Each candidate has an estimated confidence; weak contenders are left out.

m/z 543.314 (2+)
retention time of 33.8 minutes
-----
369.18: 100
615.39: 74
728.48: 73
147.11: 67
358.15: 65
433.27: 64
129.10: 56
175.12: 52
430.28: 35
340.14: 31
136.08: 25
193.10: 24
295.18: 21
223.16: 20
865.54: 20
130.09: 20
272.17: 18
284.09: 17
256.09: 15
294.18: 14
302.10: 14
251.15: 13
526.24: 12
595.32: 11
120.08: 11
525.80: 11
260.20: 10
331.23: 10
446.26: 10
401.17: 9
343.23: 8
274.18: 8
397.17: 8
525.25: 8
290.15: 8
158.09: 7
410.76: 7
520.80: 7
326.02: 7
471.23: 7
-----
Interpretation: GYHIK[Carbamidomethyl]GVVR
P(correct): 75%
Fragment matches: 175.12 [y1], 274.18 [y2], 430.28 [y4], 615.39 [y5], 728.48 [y6], 865.54 [y7], 433.27 [y7++], 358.15 [b3], 471.23 [b4], 158.09 [y1-NH3], 340.14 [b3-H2O], 193.10 [a2], 223.16 [HI-CO internal], 251.15 [HI internal], 136.08 [imm. Y]

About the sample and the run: The sample originates from Bombyx mori. Experimental condition: material: whole animal; time: egg, freshly laid (white); stage: egg. Digest: trypsin. The spectra come from Orbitrap Exploris 480, and fragmentation was by HCD.